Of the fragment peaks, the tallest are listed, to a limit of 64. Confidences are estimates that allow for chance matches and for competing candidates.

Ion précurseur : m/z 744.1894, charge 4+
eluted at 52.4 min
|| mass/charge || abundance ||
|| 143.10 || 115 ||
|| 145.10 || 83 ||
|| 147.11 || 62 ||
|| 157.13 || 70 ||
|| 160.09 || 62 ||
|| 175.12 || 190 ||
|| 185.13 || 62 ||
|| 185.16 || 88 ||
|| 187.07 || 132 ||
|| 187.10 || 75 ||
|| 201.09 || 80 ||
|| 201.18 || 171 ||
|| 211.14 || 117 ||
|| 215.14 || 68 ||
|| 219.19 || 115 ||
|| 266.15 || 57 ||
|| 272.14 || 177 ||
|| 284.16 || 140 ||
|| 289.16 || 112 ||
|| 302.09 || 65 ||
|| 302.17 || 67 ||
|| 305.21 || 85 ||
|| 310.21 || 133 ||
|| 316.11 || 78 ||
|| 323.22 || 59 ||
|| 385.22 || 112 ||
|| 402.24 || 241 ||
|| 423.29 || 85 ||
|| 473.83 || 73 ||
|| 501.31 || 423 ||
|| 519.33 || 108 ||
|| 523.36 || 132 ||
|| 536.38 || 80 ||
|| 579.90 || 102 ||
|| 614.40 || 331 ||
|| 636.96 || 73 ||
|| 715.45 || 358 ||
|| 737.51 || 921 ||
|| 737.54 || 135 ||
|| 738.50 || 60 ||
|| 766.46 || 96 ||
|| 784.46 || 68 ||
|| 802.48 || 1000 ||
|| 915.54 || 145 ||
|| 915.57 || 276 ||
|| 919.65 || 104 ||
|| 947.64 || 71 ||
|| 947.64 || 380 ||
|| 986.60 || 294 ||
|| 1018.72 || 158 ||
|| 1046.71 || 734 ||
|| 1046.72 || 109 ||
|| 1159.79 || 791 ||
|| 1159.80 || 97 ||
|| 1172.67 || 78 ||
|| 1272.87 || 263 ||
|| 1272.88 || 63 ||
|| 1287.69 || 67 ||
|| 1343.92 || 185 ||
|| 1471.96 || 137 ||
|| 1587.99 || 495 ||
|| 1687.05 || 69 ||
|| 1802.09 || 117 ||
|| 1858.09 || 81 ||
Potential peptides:
- [iTRAQ8plex]-K[iTRAQ8plex]PLVIIAEDVDGEALSTLVLNR, probability 0.99
PTMs: an iTRAQ 8-plex tag on the N-terminus and an iTRAQ 8-plex tag on K1
Elemental formula: C119[13C]14H229N33[15N]2O40
Share of listed intensity explained: 63%
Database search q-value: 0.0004
Source protein: 60 kDa heat shock protein, mitochondrial (Hspd1, P63038)
Location: 269-290
Species: Mus musculus
Measured neutral mass: 2972.728 Da
Stretches of unproven order: P2-L3, E8-D9, G12-E13
What each peak is:
175.12,y1 +R
289.16,y2 +N
402.24,y3 +L
501.31,y4 +V
614.40,y5 +L
715.45,y6 +T
802.48,y7 +S
915.57,y8 +L
986.60,y9 +A
1172.67,y11 +GE
1287.69,y12 +D
737.51,b1 +[iTRAQ8plex]-K[iTRAQ8plex]
947.64,b3 +PL
1046.72,b4 +V
1159.80,b5 +I
1272.88,b6 +I
636.96,b6 2+
1343.92,b7 +A
1587.99,b9 +ED
1687.05,b10 +V
1802.09,b11 +D
272.14,y2-NH3
385.22,y3-NH3
784.46,y7-H2O
919.65,a3
1018.72,a4
187.07,int. GE
201.09,int. AE
211.14,int. PL
215.14,int. TL
310.21,int. PLV
316.11,int. AED
423.29,int. PLVI
536.38,int. PLVII

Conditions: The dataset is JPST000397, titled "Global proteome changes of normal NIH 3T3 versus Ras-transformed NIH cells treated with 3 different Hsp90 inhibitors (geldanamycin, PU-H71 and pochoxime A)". The biological material was derived from Mus musculus. The sample: material: cultured fibroblast cells; time: 24 h treatment; medium: DMEM with 10% fetal bovine serum; mixed in run: normal NIH-3T3 and Ras-transformed NIH-3T3 cells treated with vehicle (DMSO), geldanamycin, PU-H71 or pochoxime A. Protein digestion was performed with trypsin. Recorded on TripleTOF 5600.